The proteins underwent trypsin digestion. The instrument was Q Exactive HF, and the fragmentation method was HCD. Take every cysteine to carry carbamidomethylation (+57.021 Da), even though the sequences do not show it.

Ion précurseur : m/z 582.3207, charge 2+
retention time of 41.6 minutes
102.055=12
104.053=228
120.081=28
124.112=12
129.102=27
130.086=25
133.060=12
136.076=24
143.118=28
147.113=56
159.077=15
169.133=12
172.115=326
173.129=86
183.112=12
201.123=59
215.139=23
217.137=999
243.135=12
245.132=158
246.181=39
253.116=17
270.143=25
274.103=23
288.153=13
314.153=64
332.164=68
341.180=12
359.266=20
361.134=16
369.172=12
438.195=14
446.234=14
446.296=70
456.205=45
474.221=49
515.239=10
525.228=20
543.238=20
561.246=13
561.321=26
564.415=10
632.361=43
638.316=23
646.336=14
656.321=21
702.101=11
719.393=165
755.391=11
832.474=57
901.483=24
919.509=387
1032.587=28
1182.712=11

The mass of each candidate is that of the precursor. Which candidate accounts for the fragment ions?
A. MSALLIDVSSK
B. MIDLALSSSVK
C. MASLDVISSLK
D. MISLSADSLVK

D = MISLSADSLVK. Matched b and y ions per candidate: 2 for A, 5 for B, 2 for C and 12 for D.

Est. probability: 99%
Peaks accounted for:
104.053	imm M
129.102	y1-H2O
130.086	y1-NH3
147.113	y1
159.077	int(SA)
173.129	int(IS-CO)
183.112	int(IS-H2O)
201.123	int(IS)
217.137	a2
245.132	b2
246.181	y2
270.143	int(SLS-H2O)
274.103	int(SAD)
288.153	int(SLS)
314.153	b3-H2O
332.164	b3
359.266	y3
361.134	int(SADS)
446.296	y4
561.321	y5
632.361	y6
719.393	y7
832.474	y8
919.509	y9
1032.587	y10